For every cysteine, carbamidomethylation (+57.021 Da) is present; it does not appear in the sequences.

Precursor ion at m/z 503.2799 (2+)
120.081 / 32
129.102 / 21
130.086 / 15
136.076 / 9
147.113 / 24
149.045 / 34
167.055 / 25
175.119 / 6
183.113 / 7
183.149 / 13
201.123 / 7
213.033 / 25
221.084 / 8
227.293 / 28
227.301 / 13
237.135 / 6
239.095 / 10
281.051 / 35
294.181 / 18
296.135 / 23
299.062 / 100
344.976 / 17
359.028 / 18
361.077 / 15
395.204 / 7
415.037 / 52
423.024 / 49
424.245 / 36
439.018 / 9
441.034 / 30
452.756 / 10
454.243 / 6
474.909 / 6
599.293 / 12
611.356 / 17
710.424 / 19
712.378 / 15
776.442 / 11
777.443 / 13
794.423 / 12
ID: TGHVGFIFK (firm)
Chemical formula: C49H72N12O11
Calculated mass: 1004.5444 Da
Error: +0.9 ppm
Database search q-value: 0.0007
Protein: Syntenin-1 (SDCBP, O00560)
Protein positions: 206-214
Species: Homo sapiens
Observed mass: 1004.545 Da
Residues the ladder does not order: G5-F6
Fragment ions:
m/z 120.081: imm. F
m/z 129.102: y1-H2O+
m/z 130.086: y1-NH3+
m/z 147.113: y1+
m/z 294.181: y2+
m/z 296.135: b3+
m/z 395.204: b4+
m/z 424.245: y7++
m/z 452.756: y8++
m/z 599.293: b6+
m/z 611.356: y5+
m/z 710.424: y6+
m/z 712.378: b7+

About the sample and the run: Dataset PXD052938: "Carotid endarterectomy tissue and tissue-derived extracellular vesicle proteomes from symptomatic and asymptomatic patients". The sample material stems from Homo sapiens. Cleavage enzyme: trypsin. The mass spectrometer used was Orbitrap Exploris 480, with HCD as the fragmentation method.